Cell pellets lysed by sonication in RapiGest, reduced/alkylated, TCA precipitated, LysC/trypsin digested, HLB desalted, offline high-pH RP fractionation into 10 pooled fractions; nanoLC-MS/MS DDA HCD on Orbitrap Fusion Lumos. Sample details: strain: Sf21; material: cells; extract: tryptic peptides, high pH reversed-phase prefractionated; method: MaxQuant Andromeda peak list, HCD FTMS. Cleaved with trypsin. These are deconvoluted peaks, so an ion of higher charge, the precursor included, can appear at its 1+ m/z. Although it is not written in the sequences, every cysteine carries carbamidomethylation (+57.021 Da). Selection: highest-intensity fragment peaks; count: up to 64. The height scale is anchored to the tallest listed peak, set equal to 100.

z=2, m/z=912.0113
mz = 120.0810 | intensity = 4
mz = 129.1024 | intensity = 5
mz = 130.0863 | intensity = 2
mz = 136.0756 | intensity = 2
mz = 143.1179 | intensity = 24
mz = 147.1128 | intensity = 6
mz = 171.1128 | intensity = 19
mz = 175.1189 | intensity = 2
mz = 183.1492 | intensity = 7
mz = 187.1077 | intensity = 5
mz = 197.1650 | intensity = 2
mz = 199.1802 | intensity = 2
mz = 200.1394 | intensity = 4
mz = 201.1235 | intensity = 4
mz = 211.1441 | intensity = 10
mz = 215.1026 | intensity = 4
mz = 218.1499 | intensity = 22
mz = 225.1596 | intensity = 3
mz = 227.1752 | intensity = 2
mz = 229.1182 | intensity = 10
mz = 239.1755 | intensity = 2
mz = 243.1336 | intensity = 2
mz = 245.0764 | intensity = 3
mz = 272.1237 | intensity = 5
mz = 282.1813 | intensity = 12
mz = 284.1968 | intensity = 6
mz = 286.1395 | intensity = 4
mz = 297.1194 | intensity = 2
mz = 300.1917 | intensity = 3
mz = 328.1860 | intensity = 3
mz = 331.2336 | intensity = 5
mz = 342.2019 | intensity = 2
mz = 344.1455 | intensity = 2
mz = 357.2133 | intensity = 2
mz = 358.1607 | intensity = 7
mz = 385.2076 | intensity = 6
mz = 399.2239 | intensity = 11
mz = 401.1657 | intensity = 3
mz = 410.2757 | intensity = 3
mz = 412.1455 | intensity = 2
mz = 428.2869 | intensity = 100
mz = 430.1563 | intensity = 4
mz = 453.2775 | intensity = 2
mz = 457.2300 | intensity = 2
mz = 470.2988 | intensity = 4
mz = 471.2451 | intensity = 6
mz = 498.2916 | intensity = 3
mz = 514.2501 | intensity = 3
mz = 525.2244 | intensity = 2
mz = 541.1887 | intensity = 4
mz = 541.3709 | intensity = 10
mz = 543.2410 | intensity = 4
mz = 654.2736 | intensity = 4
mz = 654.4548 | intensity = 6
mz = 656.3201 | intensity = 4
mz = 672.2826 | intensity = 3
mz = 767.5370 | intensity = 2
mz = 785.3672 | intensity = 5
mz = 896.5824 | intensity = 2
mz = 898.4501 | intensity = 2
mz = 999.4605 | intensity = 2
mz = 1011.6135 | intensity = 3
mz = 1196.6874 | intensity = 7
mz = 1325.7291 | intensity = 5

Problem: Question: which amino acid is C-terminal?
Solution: Lysine, i.e. K.

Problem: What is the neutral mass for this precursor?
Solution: 1822.008 Da, calculated as (m/z − 1.00728) × 2.

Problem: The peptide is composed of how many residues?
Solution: 17 amino acid residues.

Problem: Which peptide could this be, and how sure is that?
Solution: GILDVEGQDEILIPLAK (secure)

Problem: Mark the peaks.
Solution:
| m/z | ion |
|---|---|
| 129.1024 | y1-H2O+ |
| 130.0863 | y1-NH3+ |
| 143.1179 | a2+ |
| 147.1128 | y1+ |
| 171.1128 | b2+ |
| 183.1492 | internal IP-CO |
| 187.1077 | internal DV-CO |
| 199.1802 | internal IL-CO |
| 200.1394 | y2-H2O+ |
| 201.1235 | y2-NH3+ |
| 211.1441 | internal IP |
| 215.1026 | internal DV |
| 218.1499 | y2+ |
| 227.1752 | internal IL |
| 229.1182 | internal LD |
| 243.1336 | internal EI |
| 245.0764 | internal DE |
| 282.1813 | internal PLA |
| 284.1968 | b3+ |
| 286.1395 | internal VEG |
| 328.1860 | internal LDV |
| 331.2336 | y3+ |
| 342.2019 | internal ILD |
| 344.1455 | internal DVE |
| 358.1607 | internal DEI |
| 399.2239 | b4+ |
| 401.1657 | internal DVEG |
| 410.2757 | y4-H2O+ |
| 428.2869 | y4+ |
| 430.1563 | internal EGQD |
| 457.2300 | internal LDVE |
| 470.2988 | a5+ |
| 471.2451 | internal DEIL |
| 498.2916 | b5+ |
| 541.3709 | y5+ |
| 654.4548 | y6+ |
| 767.5370 | y7+ |
| 896.5824 | y8+ |
| 1011.6135 | y9+ |
| 1196.6874 | y11+ |
| 1325.7291 | y12+ |

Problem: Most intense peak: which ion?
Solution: The peak at m/z 428.2869 is y4+: the last 4 residues (PLAK), charge 1+.

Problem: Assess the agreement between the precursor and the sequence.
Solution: The mass error is -0.4 ppm, as the calculated m/z is 912.0117.

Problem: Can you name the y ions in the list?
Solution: y1, y2, y3, y4, y5, y6, y7, y8, y9, y11 and y12.

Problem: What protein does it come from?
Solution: Uncharacterized protein LOC118277469 isoform X1 (LOC118277469, A0A9R0EX24, Spodoptera frugiperda), residues 2801 to 2817; it is shared, with other genes numbering 1.